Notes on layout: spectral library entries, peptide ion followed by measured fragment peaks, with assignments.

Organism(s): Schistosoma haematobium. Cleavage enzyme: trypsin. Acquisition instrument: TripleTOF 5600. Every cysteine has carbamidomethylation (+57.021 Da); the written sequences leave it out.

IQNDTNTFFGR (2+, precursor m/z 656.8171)
peak 86.101 I=570
peak 101.075 I=79
peak 120.085 I=91
peak 131.122 I=250
peak 187.112 I=46
peak 208.100 I=114
peak 225.128 I=182 b2-NH3
peak 226.127 I=71
peak 230.084 I=71
peak 232.144 I=182 y2
peak 232.154 I=68
peak 235.119 I=48
peak 242.155 I=412 b2
peak 247.136 I=55
peak 289.167 I=45
peak 313.117 I=45 int NDT-H2O
peak 317.162 I=63
peak 331.128 I=68 int NDT
peak 339.174 I=45 b3-NH3
peak 340.129 I=46
peak 341.120 I=45
peak 356.209 I=57
peak 362.192 I=57
peak 363.144 I=46
peak 363.197 I=57
peak 379.211 I=227 y3
peak 407.137 I=46
peak 441.211 I=69
peak 454.205 I=48
peak 501.207 I=48
peak 526.283 I=270 y4
peak 530.218 I=48
peak 561.238 I=45
peak 591.274 I=128 y10-H2O 2+
peak 591.764 I=57 y10-NH3 2+
peak 627.330 I=216 y5
peak 639.238 I=68
peak 647.818 I=80 precursor-H2O 2+
peak 724.354 I=131 y6-NH3
peak 741.352 I=57
peak 741.375 I=148 y6
peak 788.392 I=49
peak 798.400 I=57
peak 825.397 I=61 y7-NH3
peak 842.408 I=466 y7
peak 842.450 I=79
peak 922.406 I=45
peak 957.443 I=162 y8
peak 959.453 I=77
peak 978.521 I=71
peak 1053.466 I=68 y9-H2O
peak 1054.458 I=125 y9-NH3
peak 1071.477 I=999 y9
peak 1072.499 I=148
peak 1073.534 I=49
peak 1182.511 I=159 y10-NH3
peak 1182.565 I=34
peak 1199.542 I=60 y10
peak 1210.538 I=37
peak 1221.617 I=45
peak 1277.595 I=148
peak 1295.588 I=68
peak 1313.643 I=162
peak 1458.739 I=49
Reliability: firm, 99%